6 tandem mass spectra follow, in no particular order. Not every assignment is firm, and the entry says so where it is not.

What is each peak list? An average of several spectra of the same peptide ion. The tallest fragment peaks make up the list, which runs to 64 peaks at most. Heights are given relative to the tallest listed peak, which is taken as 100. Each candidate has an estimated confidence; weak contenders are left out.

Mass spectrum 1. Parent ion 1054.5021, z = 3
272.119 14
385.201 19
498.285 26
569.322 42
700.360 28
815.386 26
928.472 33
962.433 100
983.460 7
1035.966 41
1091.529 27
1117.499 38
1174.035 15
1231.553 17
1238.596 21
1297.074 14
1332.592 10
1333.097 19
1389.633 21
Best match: DVGILAMDIYFPPSC[+57.0215]VQQEALEAHDGASK 90%
Elemental formula: C138H213N35O46S2
Peak labels: 272.119 = b3 | 385.201 = b4 | 498.285 = b5 | 569.322 = b6 | 700.360 = b7 | 815.386 = b8 | 928.472 = b9 | 962.433 = y18++ | 1035.966 = y19++ | 1091.529 = b10 | 1117.499 = y20++ | 1174.035 = y21++ | 1231.553 = y22++ | 1238.596 = b11 | 1297.074 = y23++ | 1332.592 = y24++ | 1333.097 = y24++ 13C

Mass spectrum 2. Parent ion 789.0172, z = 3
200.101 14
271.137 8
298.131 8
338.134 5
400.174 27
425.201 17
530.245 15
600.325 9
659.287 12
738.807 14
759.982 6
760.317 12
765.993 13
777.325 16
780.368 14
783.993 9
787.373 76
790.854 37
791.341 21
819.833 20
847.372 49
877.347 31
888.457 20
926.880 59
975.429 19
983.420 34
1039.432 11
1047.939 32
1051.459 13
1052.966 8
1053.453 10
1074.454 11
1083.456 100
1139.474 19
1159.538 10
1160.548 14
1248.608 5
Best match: AQAELVDYHGSGM[+15.9949]SIMEMSHR 45%; or AQAELVDYHGSGMSIM[+15.9949]EMSHR 45%
The site of the modification is ambiguous.
Peak labels (best match): 200.101 = b2 | 271.137 = b3 | 400.174 = b4 | 530.245 = y4 | 659.287 = y5 | 819.833 = y14++ | 877.347 = y15++ | 926.880 = y16++ | 983.420 = y17++ | 1039.432 = y18-NH3++ | 1047.939 = y18++ | 1051.459 = y19-CH4SO++ | 1074.454 = y19-H2O++ | 1083.456 = y19++

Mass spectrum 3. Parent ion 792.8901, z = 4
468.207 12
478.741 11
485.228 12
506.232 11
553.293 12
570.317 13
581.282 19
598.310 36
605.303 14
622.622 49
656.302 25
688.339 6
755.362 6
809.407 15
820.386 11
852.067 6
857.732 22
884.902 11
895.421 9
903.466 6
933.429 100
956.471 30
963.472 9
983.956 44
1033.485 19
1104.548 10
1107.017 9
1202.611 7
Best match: AELGNIPNFFVTPEAEDLTFHANSHEIR 90%
Elemental formula: C142H210N38O45
Peak labels: 468.207 = b5-NH3 | 485.228 = b5 | 506.232 = internal PNFF | 570.317 = a6 | 581.282 = b6-NH3 | 598.310 = b6 | 605.303 = internal PNFFV | 622.622 = y16+++ | 656.302 = y17+++ | 755.362 = y6 | 809.407 = b8 | 820.386 = y14++ | 857.732 = y22+++ | 884.902 = y15++ | 895.421 = y23+++ | 933.429 = y16++ | 956.471 = b9 | 963.472 = y8 | 983.956 = y17++ | 1033.485 = y18++ | 1107.017 = y19++ | 1202.611 = b11

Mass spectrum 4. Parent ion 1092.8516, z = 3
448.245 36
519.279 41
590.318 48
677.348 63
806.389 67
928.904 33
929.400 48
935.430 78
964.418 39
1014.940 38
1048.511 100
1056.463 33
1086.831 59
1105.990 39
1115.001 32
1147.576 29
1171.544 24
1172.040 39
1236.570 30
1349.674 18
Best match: AEFDFQQLGGHGDGGPSGVATTVLEESAATTAR 90%
Elemental formula: C139H214N40O52
Peak labels: 448.245 = y4 | 519.279 = y5 | 590.318 = y6 | 677.348 = y7 | 806.389 = y8 | 928.904 = b19++ | 929.400 = b19++ 13C | 935.430 = y9 | 964.418 = b20++ | 1014.940 = b21++ | 1048.511 = y10 | 1056.463 = b22-H2O++ | 1086.831 = precursor-H2O+++ | 1105.990 = b23-H2O++ | 1115.001 = b23++ | 1147.576 = y11 | 1171.544 = b24++ | 1172.040 = b24++ 13C | 1349.674 = y13

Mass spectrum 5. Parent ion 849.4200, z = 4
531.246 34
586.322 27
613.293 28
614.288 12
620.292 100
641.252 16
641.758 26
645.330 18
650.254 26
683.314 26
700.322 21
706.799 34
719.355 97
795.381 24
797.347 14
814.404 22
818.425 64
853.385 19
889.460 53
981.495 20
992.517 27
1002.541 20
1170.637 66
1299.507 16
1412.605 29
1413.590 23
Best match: AC[+57.0215]TALGDHGEESALPTLWDSLPAIAVVGGQSSGK 60%
Peak labels: 613.293 = internal PTLWD | 614.288 = internal PTLWD 13C | 620.292 = y7 | 641.252 = b13-H2O++ | 650.254 = b13++ | 700.322 = internal PTLWDS | 706.799 = b14++ | 719.355 = y8 | 818.425 = y9 | 853.385 = b17-H2O++ | 889.460 = y10 | 1002.541 = y11 | 1170.637 = y13 | 1299.507 = b13 | 1412.605 = b14 | 1413.590 = b14 13C

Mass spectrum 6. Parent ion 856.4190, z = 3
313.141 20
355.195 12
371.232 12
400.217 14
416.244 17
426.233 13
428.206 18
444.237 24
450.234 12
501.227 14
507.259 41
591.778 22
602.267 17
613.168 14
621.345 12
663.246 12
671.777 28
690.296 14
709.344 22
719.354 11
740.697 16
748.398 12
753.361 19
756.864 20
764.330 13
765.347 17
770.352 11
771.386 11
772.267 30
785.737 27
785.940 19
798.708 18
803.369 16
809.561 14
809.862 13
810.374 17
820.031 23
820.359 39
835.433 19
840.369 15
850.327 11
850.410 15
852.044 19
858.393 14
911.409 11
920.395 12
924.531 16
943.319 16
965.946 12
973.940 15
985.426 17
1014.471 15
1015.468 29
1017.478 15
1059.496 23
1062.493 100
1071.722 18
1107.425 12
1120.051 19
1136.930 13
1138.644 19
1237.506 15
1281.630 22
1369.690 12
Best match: AASTLPPNHFYGYQGQSQLGGFAR 60%
Peak labels: 313.141 = b4-H2O | 416.244 = a5 | 426.233 = b5-H2O | 444.237 = b5 | 450.234 = y4 | 507.259 = y5 | 591.778 = b11-NH3++ | 748.398 = y7 | 765.347 = b14-H2O++ | 835.433 = y8 | 850.410 = precursor-H2O+++ | 858.393 = b16-NH3++ | 965.946 = b18-NH3++ | 1059.496 = b20++ | 1062.493 = y19++

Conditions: Species of origin: Zea mays. The technique used to fragment the peptides was CID.